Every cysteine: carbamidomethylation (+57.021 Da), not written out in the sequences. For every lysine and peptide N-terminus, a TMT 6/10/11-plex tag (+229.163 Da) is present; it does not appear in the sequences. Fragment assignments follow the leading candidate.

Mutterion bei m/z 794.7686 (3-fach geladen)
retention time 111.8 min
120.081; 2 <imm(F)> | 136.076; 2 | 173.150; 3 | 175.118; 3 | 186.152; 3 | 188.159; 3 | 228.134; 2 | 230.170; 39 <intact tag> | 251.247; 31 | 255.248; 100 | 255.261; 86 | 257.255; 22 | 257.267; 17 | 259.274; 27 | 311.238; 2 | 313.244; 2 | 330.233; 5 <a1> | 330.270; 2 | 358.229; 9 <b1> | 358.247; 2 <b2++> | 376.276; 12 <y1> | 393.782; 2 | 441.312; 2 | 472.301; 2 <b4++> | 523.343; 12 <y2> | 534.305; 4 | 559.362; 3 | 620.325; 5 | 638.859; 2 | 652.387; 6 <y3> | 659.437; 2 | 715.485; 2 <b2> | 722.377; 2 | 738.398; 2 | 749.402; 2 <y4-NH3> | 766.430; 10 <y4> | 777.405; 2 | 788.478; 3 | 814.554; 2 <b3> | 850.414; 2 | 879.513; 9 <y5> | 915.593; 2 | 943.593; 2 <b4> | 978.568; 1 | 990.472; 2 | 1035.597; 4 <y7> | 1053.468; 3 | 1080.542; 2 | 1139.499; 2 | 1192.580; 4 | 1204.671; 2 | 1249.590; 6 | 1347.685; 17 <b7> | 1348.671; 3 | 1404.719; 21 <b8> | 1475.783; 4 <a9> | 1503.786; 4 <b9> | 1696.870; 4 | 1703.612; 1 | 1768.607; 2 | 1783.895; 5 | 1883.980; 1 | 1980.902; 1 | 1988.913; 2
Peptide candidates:
* QKVECEN(deam)GVLNEFK (firm)
Molecular formula: C96[13C]12H175N22[15N]3O32S | Theoretical neutral mass: 2381.2869 Da | Mass error: -1.2 ppm | Intensity explained: 30% | Bonds covered: 11 of 13 | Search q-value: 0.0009 | Taxon: Mytilus galloprovincialis | Observed mass: 2381.284 Da | Order not shown by the fragments: C5-N7

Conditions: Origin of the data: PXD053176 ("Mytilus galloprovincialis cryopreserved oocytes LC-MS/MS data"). The sample comes from Mytilus galloprovincialis. Sample details: material: oocytes; multiplexed conditions: seawater control, DMSO 1.5 M, ethylene glycol 1.5 M, each cryoprotectant with flash freezing or monitored slow freezing; fraction: 3. Proteins were proteolysed with trypsin. Run on LTQ Orbitrap Elite.